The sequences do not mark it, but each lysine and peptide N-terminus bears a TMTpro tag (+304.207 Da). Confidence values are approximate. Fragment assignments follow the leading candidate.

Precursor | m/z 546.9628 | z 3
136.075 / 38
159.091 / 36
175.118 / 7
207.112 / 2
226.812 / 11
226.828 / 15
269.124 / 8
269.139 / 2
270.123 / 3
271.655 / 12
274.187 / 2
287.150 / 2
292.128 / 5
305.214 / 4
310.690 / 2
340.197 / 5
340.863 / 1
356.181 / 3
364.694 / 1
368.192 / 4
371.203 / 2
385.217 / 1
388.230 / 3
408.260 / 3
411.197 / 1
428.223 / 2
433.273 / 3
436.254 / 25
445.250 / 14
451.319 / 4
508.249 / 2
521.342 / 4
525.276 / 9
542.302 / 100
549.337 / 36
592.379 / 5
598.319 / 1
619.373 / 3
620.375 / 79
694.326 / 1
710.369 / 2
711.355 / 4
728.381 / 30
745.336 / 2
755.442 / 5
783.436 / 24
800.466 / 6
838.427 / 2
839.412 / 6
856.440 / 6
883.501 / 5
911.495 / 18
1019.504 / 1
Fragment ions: 175.118 (y1) | 274.187 (y2) | 388.230 (y3) | 445.250 (y4) | 542.302 (y5) | 271.655 (y5^2+) | 728.381 (y6) | 364.694 (y6^2+) | 856.440 (y7) | 1019.504 (y8) | 436.254 (b1) | 549.337 (b2) | 620.375 (b3) | 783.436 (b4) | 911.495 (b5) | 371.203 (y3-17) | 428.223 (y4-17) | 525.276 (y5-17) | 711.355 (y6-17) | 356.181 (y6-17^2+) | 839.412 (y7-17) | 408.260 (a1) | 521.342 (a2) | 592.379 (a3) | 755.442 (a4) | 883.501 (a5) | 269.124 (internal PGN) | 292.128 (internal YQ) | 368.192 (internal PGNV) | 136.075 (imm. Y) | 159.091 (imm. W) | 305.214 (intact tag)
Suggested sequence: MLAYQWPGNVR - almost certain, 99%
Mods: only the fixed ones | Calculated mass: 1637.8673 Da | Error: -0.4 ppm | Intensity explained: 88% | Backbone bonds with an ion: 10 of 10 | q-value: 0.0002 | Taxon: Bdellovibrio bacteriovorus | Observed mass: 1637.867 Da | Order not fixed by the main ion series: none

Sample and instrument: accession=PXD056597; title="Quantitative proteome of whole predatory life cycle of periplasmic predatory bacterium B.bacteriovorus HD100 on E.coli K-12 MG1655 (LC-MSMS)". The biological source of the sample is Bdellovibrio bacteriovorus HD100. Sample conditions: strain: HD100 and K-12 MG1655; material: cell pellet; genotype: wild type; medium: Ca/HEPES buffer. For digestion, trypsin was used. Measurements were performed with Orbitrap Fusion Lumos as the instrument.